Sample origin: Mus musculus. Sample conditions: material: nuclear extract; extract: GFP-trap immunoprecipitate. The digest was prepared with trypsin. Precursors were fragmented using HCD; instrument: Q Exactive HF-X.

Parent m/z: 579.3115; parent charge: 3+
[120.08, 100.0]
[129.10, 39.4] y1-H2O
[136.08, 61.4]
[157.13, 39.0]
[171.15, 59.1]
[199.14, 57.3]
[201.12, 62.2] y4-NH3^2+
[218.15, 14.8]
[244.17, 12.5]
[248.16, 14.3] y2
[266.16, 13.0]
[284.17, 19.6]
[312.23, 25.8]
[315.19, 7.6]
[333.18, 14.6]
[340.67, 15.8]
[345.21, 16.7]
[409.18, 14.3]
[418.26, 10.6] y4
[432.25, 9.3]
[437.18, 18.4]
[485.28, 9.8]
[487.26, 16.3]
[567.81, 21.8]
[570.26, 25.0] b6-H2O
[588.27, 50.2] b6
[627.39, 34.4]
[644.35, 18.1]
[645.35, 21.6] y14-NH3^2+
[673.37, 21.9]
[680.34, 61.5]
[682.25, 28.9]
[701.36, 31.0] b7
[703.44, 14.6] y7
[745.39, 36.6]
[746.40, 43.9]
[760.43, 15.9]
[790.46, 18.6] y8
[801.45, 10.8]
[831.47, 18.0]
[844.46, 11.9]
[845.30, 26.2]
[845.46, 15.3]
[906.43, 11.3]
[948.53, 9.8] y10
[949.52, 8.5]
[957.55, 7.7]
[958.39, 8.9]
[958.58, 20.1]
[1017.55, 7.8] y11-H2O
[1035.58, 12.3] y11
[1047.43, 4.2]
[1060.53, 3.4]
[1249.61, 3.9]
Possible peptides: {"RDASASLSGTSALTGLTK": 0.90}
PTMs: none | Molecular formula: C71H126N22O28 | Share of listed intensity explained: 25% | From protein: Integrator complex subunit 1 (Ints1, Q6P4S8) | Protein positions: 59-76 | Observed mass: 1734.913 Da | Residues the ladder does not order: R1-S6, G9-T10, A12-T14, G15-L16, T17-K18
Likely co-fragmented peptide: VVLVTGAGGGLGR, charge 2, m/z 578.35; its peaks: b2 199.14, b3 312.23, y9 745.39, y10 844.46, y11 957.55